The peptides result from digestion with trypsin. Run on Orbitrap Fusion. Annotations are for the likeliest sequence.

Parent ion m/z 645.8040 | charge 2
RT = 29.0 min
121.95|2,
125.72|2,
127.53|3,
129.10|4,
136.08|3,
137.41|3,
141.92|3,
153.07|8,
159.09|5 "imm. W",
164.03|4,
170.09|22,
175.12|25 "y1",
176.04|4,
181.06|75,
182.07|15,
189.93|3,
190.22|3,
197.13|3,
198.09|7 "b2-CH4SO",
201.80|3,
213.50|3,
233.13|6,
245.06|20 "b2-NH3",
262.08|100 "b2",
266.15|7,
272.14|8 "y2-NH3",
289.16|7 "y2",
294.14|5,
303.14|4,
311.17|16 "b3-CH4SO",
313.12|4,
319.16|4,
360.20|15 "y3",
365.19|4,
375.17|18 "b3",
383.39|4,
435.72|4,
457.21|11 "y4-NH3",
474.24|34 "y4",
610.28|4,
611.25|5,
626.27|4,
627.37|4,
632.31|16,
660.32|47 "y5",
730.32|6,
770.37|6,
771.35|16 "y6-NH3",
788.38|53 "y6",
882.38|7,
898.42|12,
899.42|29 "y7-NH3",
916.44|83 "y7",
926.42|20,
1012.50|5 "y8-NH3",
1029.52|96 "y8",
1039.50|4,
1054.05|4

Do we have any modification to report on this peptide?
Yes (oxidation on M2).

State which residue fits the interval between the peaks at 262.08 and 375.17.
Spacing 113.09 -> leucine or isoleucine (L/I), residue mass 113.08.

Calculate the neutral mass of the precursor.
It is 1289.593 Da, since (m/z − 1.00728) × 2 gives that value.

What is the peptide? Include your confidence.
- NM(+15.99)IQQWNANR | 0.99

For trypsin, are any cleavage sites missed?
It has none.

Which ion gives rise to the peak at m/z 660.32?
m/z 660.32 is assigned as y5, that is, the last 5 residues (WNANR), charge 1+.

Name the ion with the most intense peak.
Ion b2 is the peak at m/z 262.08: the first 2 residues (NM), charge 1+.